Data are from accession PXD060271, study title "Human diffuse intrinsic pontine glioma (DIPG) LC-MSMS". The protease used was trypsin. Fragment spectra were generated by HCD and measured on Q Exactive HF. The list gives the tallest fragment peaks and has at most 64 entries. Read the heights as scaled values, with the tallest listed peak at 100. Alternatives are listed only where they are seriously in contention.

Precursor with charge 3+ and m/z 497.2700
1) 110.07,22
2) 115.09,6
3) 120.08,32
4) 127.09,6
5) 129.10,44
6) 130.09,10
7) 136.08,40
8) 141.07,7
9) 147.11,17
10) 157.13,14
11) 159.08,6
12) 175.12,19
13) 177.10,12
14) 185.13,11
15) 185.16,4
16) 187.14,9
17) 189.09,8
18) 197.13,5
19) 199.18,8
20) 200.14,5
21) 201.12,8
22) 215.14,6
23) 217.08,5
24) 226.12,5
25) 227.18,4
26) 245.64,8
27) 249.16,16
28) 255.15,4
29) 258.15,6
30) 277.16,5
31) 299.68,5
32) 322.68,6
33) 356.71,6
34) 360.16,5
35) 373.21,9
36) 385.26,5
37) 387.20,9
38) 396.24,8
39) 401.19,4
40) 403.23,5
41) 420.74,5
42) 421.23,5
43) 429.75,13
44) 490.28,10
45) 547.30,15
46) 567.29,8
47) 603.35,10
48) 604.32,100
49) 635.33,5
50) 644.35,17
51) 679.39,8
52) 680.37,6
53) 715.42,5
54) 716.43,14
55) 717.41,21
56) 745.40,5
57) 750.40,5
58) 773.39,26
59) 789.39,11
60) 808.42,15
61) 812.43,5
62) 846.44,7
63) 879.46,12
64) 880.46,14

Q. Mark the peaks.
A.
| m/z | ion |
|---|---|
| 175.12 | y1 |
| 490.28 | y4 |
| 245.64 | y4++ |
| 547.30 | y5 |
| 604.32 | y6 |
| 717.41 | y7 |
| 846.44 | y8 |
| 644.35 | b5 |
| 322.68 | b5++ |
| 773.39 | b6 |
| 387.20 | b6++ |
| 745.40 | p++ |
| 226.12 | internal GPA |
| 360.16 | internal PFD |
| 120.08 | immonium F |

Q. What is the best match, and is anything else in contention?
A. RKPFDEIGGPAFR, probability 0.99

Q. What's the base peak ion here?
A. Ion y6 is the peak at m/z 604.32: the last 6 residues (GGPAFR), charge 1+.

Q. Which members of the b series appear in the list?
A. b5 and b6.

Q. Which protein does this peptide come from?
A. Mitogen-activated protein kinase kinase kinase 7 (MAP3K7, O43318), residues 226 to 238.

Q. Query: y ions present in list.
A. y1, y4, y5, y6, y7 and y8.